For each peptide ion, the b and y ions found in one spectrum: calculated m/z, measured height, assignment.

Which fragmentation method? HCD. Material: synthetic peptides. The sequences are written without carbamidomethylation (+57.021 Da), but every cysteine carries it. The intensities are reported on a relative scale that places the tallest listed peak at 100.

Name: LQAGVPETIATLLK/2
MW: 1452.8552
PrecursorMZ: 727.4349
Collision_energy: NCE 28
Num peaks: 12
242.15 37 b2
313.19 9 b3
370.21 8 b4
469.28 17 b5
474.33 2 y4
493.30 6 y9^2+
545.37 3 y5
759.50 2 y7
985.59 100 y9
1084.66 3 y10
1141.68 12 y11
1212.72 30 y12

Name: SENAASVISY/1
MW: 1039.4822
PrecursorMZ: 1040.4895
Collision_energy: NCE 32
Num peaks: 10
182.08 5 y1
217.08 32 b2
269.11 18 y2
331.12 81 b3
382.20 6 y3
402.16 100 b4
473.20 44 b5
560.23 29 b6
659.30 16 b7
772.38 4 b8

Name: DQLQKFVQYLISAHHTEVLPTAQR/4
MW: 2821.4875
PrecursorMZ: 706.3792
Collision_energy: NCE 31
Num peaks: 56
175.12 9 y1
244.09 43 b2
286.66 27 y5^2+
303.18 1 y2
343.20 2 y6^2+
357.18 10 b3
374.21 7 y3
380.70 2 b6^2+
430.24 3 b7^2+
475.26 12 y4
485.24 8 b4
494.27 7 b8^2+
572.32 100 y5
575.80 10 b9^2+
576.31 20 y10^2+
612.66 1 y16^3+
613.33 6 b5
632.34 4 b10^2+
637.34 2 b16^3+
644.84 14 y11^2+
655.35 1 y17^3+
680.36 17 y12^2+
685.40 17 y6
688.37 1 y18^3+
713.37 5 b18^3+
723.88 35 y13^2+
732.40 3 b12^2+
760.40 17 b6
780.09 4 y20^3+
780.42 63 y14^2+
783.42 1 b20^3+
784.47 10 y7
817.10 8 b21^3+
822.78 2 y21^3+
836.96 30 y15^2+
859.47 15 b7
860.47 13 y22^3+
883.47 2 b23^3+
904.98 2 b15^2+
913.51 10 y8
918.49 29 y16^2+
955.50 1 b16^2+
982.52 8 y17^2+
987.53 16 b8
1014.56 23 y9
1020.02 6 b17^2+
1032.06 4 y18^2+
1069.56 7 b18^2+
1105.59 5 y19^2+
1126.10 1 b19^2+
1150.59 8 b9
1151.62 22 y10
1169.64 2 y20^2+
1263.67 2 b10
1288.68 3 y11
1446.74 1 y13

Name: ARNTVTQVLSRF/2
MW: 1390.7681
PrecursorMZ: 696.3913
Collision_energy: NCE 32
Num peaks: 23
166.09 46 y1
228.15 38 b2
322.19 8 y2
342.19 15 b3
386.21 15 b7^2+
409.22 23 y3
435.74 23 b8^2+
492.29 8 b9^2+
522.30 38 y4
542.30 15 b5
613.85 100 b11^2+
621.37 15 y5
643.35 15 b6
660.87 15 y11^2+
749.43 31 y6
771.41 54 b7
850.48 100 y7
870.48 69 b8
949.55 46 y8
983.56 62 b9
1050.59 38 y9
1070.60 23 b10
1164.64 100 y10

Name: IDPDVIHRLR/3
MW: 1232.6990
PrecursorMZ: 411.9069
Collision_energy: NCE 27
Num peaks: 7
175.12 2 y1
229.12 8 b2
347.73 1 y5^2+
397.26 17 y6^2+
454.77 11 y7^2+
503.30 100 y8^2+
560.81 12 y9^2+

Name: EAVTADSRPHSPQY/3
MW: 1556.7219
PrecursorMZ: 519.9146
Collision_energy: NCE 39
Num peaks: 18
182.08 70 y1
201.09 74 b2
300.16 4 b3
310.14 27 y2
401.20 2 b4
407.19 100 y3
415.70 6 b8^2+
486.24 13 y8^2+
494.22 19 y4
543.75 4 y9^2+
579.27 7 y10^2+
629.79 16 y11^2+
728.34 6 y6
884.44 3 y7
971.47 20 y8
1086.50 18 y9
1157.53 12 y10
1258.58 7 y11

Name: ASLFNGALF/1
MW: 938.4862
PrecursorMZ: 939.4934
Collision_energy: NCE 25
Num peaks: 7
419.23 17 b4
521.27 39 y5
533.27 15 b5
590.29 24 b6
661.33 100 b7
668.34 32 y6
774.41 96 b8

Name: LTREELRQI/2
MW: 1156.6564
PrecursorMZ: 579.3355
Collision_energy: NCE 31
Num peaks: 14
132.10 2 y1
215.14 3 b2
371.24 2 b3
416.26 3 y3
449.76 16 b7^2+
472.27 2 y7^2+
500.28 3 b4
513.79 5 b8^2+
522.79 100 y8^2+
529.35 11 y4
629.33 12 b5
658.39 3 y5
742.41 6 b6
787.43 8 y6